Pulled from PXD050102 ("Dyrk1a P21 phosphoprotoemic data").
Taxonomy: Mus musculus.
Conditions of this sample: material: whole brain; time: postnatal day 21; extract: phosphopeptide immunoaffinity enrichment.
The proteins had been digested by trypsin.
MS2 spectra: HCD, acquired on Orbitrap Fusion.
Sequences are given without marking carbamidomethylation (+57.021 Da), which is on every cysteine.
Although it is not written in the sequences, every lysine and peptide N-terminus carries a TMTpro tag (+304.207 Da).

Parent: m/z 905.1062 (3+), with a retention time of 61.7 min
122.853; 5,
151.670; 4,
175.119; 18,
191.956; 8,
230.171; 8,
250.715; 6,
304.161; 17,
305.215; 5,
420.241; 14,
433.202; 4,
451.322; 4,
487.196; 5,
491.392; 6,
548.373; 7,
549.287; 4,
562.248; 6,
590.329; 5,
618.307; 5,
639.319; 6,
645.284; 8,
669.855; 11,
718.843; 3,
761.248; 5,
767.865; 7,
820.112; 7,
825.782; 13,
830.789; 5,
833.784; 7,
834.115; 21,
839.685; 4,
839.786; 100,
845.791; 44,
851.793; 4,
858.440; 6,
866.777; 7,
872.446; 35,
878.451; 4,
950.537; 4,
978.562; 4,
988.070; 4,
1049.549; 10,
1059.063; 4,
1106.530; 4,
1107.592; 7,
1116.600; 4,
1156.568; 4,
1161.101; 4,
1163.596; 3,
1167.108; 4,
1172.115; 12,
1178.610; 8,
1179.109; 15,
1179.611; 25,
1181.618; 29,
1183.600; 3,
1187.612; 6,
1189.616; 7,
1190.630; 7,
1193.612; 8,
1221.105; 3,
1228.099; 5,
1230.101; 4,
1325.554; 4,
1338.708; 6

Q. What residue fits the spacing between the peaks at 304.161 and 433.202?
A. The interval measures 129.041 and matches glutamate (E), residue mass 129.043.

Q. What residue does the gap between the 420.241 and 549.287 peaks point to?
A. Gap: 129.046 | Match: glutamate (E) | Residue mass: 129.043

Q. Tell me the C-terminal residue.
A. R = arginine.

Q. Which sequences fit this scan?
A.
* DES[Phospho]KEPIVEVRT[Phospho]EEER (confidence 99%)

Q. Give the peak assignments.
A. 175.119 = y1, 304.161 = y2, 305.215 = cleaved tag, 420.241 = b1, 433.202 = y3, 549.287 = b2, 562.248 = y4, 590.329 = b5-H3PO4(2+), 618.307 = b3-H3PO4, 639.319 = b5(2+), 645.284 = y5-H3PO4, 669.855 = y11-H3PO4(2+), 718.843 = y11(2+), 858.440 = b9(2+), 872.446 = parent-H3PO4(3+), 950.537 = y13-H3PO4(2+), 1221.105 = b15-H3PO4(2+), 1338.708 = y11-H3PO4

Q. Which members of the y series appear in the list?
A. y1, y2, y3, y4 and y11.

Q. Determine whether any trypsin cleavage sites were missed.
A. 2: after K4 and R11.

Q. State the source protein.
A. Neural cell adhesion molecule 1 (Ncam1, P13595), residues 772 to 787.